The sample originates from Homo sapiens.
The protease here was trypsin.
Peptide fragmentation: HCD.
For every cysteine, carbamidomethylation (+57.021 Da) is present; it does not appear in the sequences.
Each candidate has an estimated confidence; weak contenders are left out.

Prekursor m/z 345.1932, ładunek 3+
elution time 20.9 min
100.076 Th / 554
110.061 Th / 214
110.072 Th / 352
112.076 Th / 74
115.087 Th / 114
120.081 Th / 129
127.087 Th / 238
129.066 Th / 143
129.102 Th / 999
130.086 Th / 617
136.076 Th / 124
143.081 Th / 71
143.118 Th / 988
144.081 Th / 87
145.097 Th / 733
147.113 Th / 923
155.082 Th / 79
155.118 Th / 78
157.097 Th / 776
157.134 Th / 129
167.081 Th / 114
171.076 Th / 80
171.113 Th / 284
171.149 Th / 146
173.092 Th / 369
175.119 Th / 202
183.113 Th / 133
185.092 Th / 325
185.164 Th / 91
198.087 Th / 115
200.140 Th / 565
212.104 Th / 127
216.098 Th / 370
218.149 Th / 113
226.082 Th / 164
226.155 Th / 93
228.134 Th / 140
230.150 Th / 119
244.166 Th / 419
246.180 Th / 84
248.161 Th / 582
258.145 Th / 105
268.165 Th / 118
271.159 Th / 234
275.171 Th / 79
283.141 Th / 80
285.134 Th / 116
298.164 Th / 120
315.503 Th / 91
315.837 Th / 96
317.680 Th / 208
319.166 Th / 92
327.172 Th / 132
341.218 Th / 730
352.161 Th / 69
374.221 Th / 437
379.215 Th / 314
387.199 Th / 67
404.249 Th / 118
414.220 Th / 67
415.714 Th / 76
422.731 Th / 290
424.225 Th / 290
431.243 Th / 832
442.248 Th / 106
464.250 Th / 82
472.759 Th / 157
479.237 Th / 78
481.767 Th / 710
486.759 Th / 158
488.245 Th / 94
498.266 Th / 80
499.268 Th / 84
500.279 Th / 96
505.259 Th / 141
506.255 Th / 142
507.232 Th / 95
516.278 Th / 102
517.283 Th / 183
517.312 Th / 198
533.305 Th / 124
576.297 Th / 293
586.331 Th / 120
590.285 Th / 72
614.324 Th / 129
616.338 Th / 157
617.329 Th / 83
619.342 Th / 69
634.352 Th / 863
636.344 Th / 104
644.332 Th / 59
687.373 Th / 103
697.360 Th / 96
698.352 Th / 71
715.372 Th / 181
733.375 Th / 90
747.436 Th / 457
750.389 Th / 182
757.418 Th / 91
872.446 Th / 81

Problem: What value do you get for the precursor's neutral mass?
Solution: 1032.558 Da, the result of (m/z minus 1.00728) times 3.

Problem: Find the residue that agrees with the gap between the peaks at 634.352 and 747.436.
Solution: A gap of 113.084 fits leucine or isoleucine (L/I), residue mass 113.084.

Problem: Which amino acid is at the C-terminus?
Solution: K, lysine.

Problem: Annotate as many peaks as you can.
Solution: y1 +K = 147.11, y2 +T = 248.16, y4 +RE = 533.31, y5 +T = 634.35, y5^2+ = 317.68, y6 +L = 747.44, y6^2+ = 374.22, y7^2+ +N = 431.24, y8^2+ +T = 481.77, b2 +AT = 173.09, y1-H2O = 129.10, y1-NH3 = 130.09, y2-H2O = 230.15, y4-NH3 = 516.28, y5-H2O = 616.34, y5-NH3 = 617.33, y7-NH3^2+ = 422.73, y8-H2O^2+ = 472.76, b2-H2O = 155.08, a2 = 145.10, precursor^2+ = 517.28, internal TRE = 387.20, internal TRET = 488.25, internal LTRE = 500.28

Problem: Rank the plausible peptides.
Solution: ATNLTRETK - confident

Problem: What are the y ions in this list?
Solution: y1, y2, y4, y5, y6, y7 and y8.

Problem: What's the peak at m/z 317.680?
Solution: That's y5^2+ at m/z 317.680, in other words the last 5 residues (TRETK), charge 2+.

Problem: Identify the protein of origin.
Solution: Lipopolysaccharide-responsive and beige-like anchor protein (LRBA, P50851), residues 1215 to 1223.

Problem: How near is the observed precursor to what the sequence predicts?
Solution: By calculation the m/z is 345.1927, which means an error of +1.4 ppm.